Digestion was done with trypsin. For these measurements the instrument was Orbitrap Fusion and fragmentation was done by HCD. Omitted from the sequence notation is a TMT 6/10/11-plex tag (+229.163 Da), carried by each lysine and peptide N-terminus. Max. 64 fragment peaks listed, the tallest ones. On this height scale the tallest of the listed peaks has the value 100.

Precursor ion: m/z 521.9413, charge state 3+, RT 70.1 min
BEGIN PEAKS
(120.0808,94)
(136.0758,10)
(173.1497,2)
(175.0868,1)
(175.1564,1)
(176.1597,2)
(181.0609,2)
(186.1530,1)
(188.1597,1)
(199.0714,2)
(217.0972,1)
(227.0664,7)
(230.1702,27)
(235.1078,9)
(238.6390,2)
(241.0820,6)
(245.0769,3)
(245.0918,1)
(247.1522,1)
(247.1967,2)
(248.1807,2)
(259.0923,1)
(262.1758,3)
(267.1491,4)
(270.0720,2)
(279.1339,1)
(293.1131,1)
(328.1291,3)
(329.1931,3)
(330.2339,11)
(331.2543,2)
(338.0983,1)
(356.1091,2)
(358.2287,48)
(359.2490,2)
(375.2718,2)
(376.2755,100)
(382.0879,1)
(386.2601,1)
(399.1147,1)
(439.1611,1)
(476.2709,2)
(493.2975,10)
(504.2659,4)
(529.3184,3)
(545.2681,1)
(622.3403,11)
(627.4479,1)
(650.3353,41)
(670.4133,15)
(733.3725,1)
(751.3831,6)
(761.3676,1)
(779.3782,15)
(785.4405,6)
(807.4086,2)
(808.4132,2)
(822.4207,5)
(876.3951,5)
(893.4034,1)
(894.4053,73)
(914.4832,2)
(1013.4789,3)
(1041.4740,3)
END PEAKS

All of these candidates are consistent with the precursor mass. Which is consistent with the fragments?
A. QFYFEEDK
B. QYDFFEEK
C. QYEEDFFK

C (QYEEDFFK). Matches (b and y ions) = 2 for A, 2 for B and 10 for C.

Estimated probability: 0.99
Annotation: 120.0808 [imm F], 136.0758 [imm Y], 227.0664 [internal ED-H2O], 230.1702 [cleaved tag], 241.0820 [internal EE-H2O], 245.0769 [internal ED], 259.0923 [internal EE], 262.1758 [y_2^2+], 293.1131 [internal YE], 330.2339 [a_1], 358.2287 [b_1], 359.2490 [y_1-NH3], 376.2755 [y_1], 493.2975 [a_2], 504.2659 [b_2-NH3], 622.3403 [a_3], 650.3353 [b_3], 670.4133 [y_3], 751.3831 [a_4], 761.3676 [b_4-H2O], 779.3782 [b_4], 785.4405 [y_4], 876.3951 [b_5-H2O], 894.4053 [b_5], 914.4832 [y_5], 1013.4789 [a_6], 1041.4740 [b_6]